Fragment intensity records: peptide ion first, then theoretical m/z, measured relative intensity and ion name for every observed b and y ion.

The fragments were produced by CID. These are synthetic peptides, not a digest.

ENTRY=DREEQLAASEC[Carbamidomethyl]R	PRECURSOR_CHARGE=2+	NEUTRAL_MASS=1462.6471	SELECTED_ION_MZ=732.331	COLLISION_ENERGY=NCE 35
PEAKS
* 674.82 100 [y11^2]
* 335.15 16 [y2]
* 1129.51 15 [b10]
* 693.30 12 [y6]
* 934.44 10 [y8]
* 530.22 9 [b4]
* 622.26 8 [y5]
* 913.44 7 [b8]
* 551.22 6 [y4]
* 842.40 6 [b7]
* 1192.53 6 [y10]
* 806.38 5 [y7]
* 658.28 4 [b5]
* 771.36 4 [b6]
* 1063.48 4 [y9]
* 1289.54 3 [b11]
* 272.14 2 [b2]
* 401.18 2 [b3]
* 464.19 2 [y3]
* 1000.47 2 [b9]
//

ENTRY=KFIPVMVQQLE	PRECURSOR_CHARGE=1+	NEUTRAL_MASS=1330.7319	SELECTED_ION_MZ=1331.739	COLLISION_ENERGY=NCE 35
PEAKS
* 1184.69 100 [b10]
* 943.54 65 [b8]
* 1071.60 49 [b9]
* 815.48 39 [b7]
* 1056.58 15 [y9]
* 716.42 11 [b6]
* 585.38 7 [b5]
* 1203.64 4 [y10]
* 747.37 3 [y6]
* 517.26 2 [y4]
* 616.33 2 [y5]
//

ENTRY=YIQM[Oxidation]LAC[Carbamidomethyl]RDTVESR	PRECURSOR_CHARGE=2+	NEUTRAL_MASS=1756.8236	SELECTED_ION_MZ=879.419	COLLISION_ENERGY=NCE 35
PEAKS
* 591.31 100 [y5]
* 1167.53 58 [b9]
* 1496.69 45 [b12]
* 262.15 28 [y2]
* 862.44 23 [y7]
* 706.34 10 [y6]
* 1367.64 9 [b11]
* 1052.50 6 [b8]
* 1583.72 6 [b13]
* 391.19 5 [y3]
* 511.74 5 [y8^2]
* 634.79 5 [b10^2]
* 792.36 5 [b13^2]
* 490.26 4 [y4]
* 603.80 4 [y10^2]
* 736.37 4 [b6]
* 748.85 4 [b12^2]
* 797.89 4 [y13^2]
* 1481.68 4 [y12]
* 547.26 3 [y9^2]
* 584.27 3 [b9^2]
* 1268.58 3 [b10]
* 405.21 2 [b3]
* 526.75 2 [b8^2]
* 552.25 2 [b4]
* 665.33 2 [b5]
* 677.32 2 [y11^2]
* 741.35 2 [y12^2]
* 1022.47 2 [y8]
* 1093.51 2 [y9]
//

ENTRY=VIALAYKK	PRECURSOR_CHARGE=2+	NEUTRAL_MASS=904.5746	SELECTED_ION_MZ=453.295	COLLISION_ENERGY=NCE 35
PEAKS
* 693.43 100 [y6]
* 213.16 20 [b2]
* 509.31 16 [y4]
* 622.39 16 [y5]
* 284.20 11 [b3]
* 403.76 10 [y7^2]
* 347.22 8 [y6^2]
* 438.27 7 [y3]
* 806.51 4 [y7]
* 631.38 3 [b6]
* 147.11 2 [y1]
* 397.28 2 [b4]
* 468.32 2 [b5]
* 759.48 2 [b7]
//

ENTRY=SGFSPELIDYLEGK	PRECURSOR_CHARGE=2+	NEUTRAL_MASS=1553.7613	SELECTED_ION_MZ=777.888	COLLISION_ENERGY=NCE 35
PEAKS
* 1176.61 100 [y10]
* 588.81 36 [y10^2]
* 724.35 36 [y6]
* 632.33 27 [y11^2]
* 837.44 25 [y7]
* 1263.65 24 [y11]
* 379.16 18 [b4]
* 831.42 15 [b8]
* 950.52 11 [y8]
* 609.32 9 [y5]
* 718.34 9 [b7]
* 705.86 8 [y12^2]
* 1351.64 7 [b12]
* 292.13 6 [b3]
* 446.26 6 [y4]
* 946.45 6 [b9]
* 333.18 5 [y3]
* 1079.56 5 [y9]
* 1222.60 5 [b11]
* 1109.52 4 [b10]
* 605.26 3 [b6]
* 540.28 1 [y9^2]
//

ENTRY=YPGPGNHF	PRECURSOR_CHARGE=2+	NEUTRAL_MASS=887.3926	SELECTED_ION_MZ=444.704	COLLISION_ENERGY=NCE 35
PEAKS
* 363.17 100 [y7^2]
* 628.28 71 [y6]
* 314.65 35 [y6^2]
* 261.12 30 [b2]
* 362.16 22 [b7^2]
* 571.26 18 [y5]
* 723.32 15 [b7]
* 725.34 15 [y7]
* 318.14 10 [b3]
* 474.21 10 [y4]
* 286.13 7 [y5^2]
* 166.09 6 [y1]
* 303.15 3 [y2]
* 415.20 3 [b4]
* 417.19 3 [y3]
* 586.26 3 [b6]
//

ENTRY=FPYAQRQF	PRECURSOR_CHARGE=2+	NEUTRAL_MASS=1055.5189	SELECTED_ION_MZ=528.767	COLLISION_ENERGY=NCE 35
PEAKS
* 455.23 100 [y7^2]
* 812.40 40 [y6]
* 649.34 28 [y5]
* 578.30 20 [y4]
* 406.71 15 [y6^2]
* 446.23 13 [b7^2]
* 245.13 11 [b2]
* 408.19 9 [b3]
* 450.25 9 [y3]
* 479.23 6 [b4]
* 909.46 5 [y7]
* 763.39 4 [b6]
* 382.20 2 [b6^2]
* 607.29 2 [b5]
* 891.45 2 [b7]
* 166.09 1 [y1]
//

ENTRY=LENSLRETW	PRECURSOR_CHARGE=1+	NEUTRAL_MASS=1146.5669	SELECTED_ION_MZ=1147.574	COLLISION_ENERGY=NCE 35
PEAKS
* 905.45 100 [y7]
* 713.39 23 [b6]
* 842.44 16 [b7]
* 943.48 15 [b8]
* 791.40 10 [y6]
* 704.37 8 [y5]
* 591.29 4 [y4]
* 557.29 3 [b5]
* 444.21 2 [b4]
* 1034.49 2 [y8]
* 357.18 1 [b3]
//

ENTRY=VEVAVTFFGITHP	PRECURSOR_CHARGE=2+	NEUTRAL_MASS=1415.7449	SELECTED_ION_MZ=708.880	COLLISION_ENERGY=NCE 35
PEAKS
* 651.35 100 [b12^2]
* 919.47 62 [y8]
* 671.35 42 [y6]
* 1301.69 38 [b12]
* 524.28 36 [y5]
* 594.82 34 [y11^2]
* 498.29 30 [b5]
* 818.42 23 [y7]
* 659.35 21 [y12^2]
* 893.48 21 [b8]
* 409.71 19 [y7^2]
* 1164.63 19 [b11]
* 746.41 17 [b7]
* 467.26 15 [y4]
* 1018.54 15 [y9]
* 1089.57 15 [y10]
* 328.19 13 [b3]
* 399.22 13 [b4]
* 599.34 13 [b6]
* 229.12 11 [b2]
* 950.50 11 [b9]
* 1188.64 11 [y11]
* 545.29 9 [y10^2]
* 354.18 8 [y3]
* 1063.58 8 [b10]
* 253.13 4 [y2]
//

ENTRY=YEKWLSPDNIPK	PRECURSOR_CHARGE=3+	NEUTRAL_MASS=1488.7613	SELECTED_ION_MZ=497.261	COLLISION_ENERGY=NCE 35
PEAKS
* 683.37 100 [y6]
* 342.19 97 [y6^2]
* 599.33 54 [y10^2]
* 404.21 43 [b6^2]
* 385.71 37 [y7^2]
* 770.40 30 [y7]
* 807.40 29 [b6]
* 293.11 16 [b2]
* 663.86 14 [y11^2]
* 720.37 13 [b5]
* 244.17 11 [y2]
* 471.29 8 [y4]
* 586.32 7 [y5]
* 607.29 7 [b4]
* 360.69 6 [b5^2]
* 623.81 6 [b10^2]
* 452.73 4 [b7^2]
* 672.34 4 [b11^2]
* 147.11 3 [y1]
* 357.25 3 [y3]
* 421.21 3 [b3]
* 442.25 2 [y8^2]
* 510.25 2 [b8^2]
* 535.29 2 [y9^2]
* 567.27 1 [b9^2]
//

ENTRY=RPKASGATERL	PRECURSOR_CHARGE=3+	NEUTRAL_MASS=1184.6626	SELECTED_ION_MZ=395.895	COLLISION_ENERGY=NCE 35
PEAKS
* 518.29 100 [y4]
* 254.16 44 [b2]
* 646.35 40 [y6]
* 382.26 36 [b3]
* 417.25 36 [y3]
* 453.29 32 [b4]
* 589.33 28 [y5]
* 270.67 20 [b5^2]
* 288.20 20 [y2]
* 227.15 12 [b4^2]
* 259.65 12 [y4^2]
* 334.70 12 [b7^2]
* 367.20 12 [y7^2]
* 385.22 12 [b8^2]
* 466.76 12 [y9^2]
* 515.29 12 [y10^2]
* 733.38 12 [y7]
* 209.13 8 [y3^2]
* 449.74 8 [b9^2]
* 527.79 8 [b10^2]
* 540.33 8 [b5]
* 144.61 4 [y2^2]
* 295.17 4 [y5^2]
* 299.18 4 [b6^2]
* 597.35 4 [b6]
* 668.38 4 [b7]
//